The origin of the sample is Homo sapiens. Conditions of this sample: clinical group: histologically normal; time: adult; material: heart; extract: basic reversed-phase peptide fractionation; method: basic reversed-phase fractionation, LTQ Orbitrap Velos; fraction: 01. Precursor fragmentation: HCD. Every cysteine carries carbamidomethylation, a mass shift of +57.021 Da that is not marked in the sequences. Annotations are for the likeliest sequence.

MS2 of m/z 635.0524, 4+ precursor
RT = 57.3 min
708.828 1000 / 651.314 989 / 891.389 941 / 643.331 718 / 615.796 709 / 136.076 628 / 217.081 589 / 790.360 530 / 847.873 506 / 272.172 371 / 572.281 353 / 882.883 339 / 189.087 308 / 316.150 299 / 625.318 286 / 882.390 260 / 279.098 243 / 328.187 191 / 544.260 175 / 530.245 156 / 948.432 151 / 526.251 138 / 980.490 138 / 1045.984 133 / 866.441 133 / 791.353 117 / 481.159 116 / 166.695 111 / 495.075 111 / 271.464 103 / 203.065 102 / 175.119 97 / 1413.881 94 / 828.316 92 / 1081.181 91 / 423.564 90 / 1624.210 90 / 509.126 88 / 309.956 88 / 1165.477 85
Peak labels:
| m/z | ion |
|---|---|
| 175.119 | y1 |
| 272.172 | y2 |
| 866.441 | y7 |
| 980.490 | y8 |
| 572.281 | y9^2+ |
| 615.796 | y10^2+ |
| 651.314 | y11^2+ |
| 708.828 | y12^2+ |
| 790.360 | y13^2+ |
| 847.873 | y14^2+ |
| 891.389 | y15^2+ |
| 217.081 | b2 |
| 316.150 | b3 |
| 544.260 | b5 |
| 643.331 | b6 |
| 882.390 | y15-H2O^2+ |
| 882.883 | y15-NH3^2+ |
| 526.251 | b5-H2O |
| 625.318 | b6-H2O |
| 189.087 | a2 |
| 203.065 | int(SD) |
| 279.098 | int(DY) |
| 328.187 | int(VLD) |
| 481.159 | int(SDYD) |
| 136.076 | immonium Y |
Ranked matches:
  SEVLDVLSDYDASYNTQDHLPR (99%)
Modifications: none
Chemical formula: C109H165N29O41
Explained intensity: 86%
Backbone bonds with an ion: 15 of 21
Protein's organism: Homo sapiens
Neutral mass: 2536.180 Da
Order not fixed by the main ion series: S1-E2, L4-D5, T16-L20